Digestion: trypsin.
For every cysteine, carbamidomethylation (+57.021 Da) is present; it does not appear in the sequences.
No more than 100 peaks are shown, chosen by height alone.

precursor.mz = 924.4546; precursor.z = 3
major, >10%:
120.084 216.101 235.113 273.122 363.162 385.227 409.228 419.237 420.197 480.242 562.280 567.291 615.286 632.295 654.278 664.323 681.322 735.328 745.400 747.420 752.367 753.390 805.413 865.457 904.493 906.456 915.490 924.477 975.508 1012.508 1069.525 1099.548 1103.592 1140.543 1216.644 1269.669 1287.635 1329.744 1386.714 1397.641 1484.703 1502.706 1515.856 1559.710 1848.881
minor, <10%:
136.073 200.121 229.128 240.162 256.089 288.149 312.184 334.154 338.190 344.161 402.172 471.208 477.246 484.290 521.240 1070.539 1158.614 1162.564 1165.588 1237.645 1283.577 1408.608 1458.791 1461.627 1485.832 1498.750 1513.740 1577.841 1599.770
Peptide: KANVYGLCYAFSQGISFLANSAAYR
Confidence in the match: high
Close rivals: nothing close
Modifications: only the fixed ones
Elemental formula: C126H187N33O36S
Precursor error: -4.2 ppm
Explained intensity: 52%
Cleavages seen: 15 of 24
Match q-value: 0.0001
Precursor neutral mass: 2770.342 Da
Stretches of unproven order: K1-C8, S12-Q13, Y24-R25
Marked peaks:
338.190 → y2
409.228 → y3
480.242 → y4
567.291 → y5
681.322 → y6
752.367 → y7
865.457 → y8
1012.508 → y9
1099.548 → y10
1269.669 → y12
1484.703 → y14
906.456 → b8
1069.525 → b9
1140.543 → b10
1287.635 → b11
1502.706 → b13
1559.710 → b14
664.323 → y6-NH3
735.328 → y7-NH3
1848.881 → y17-NH3
562.280 → b10-NH3++
216.101 → internal SQ
273.122 → internal SQG
344.161 → internal ANSA
363.162 → internal FSQ
136.073 → immonium Y
1070.539 → b9 13C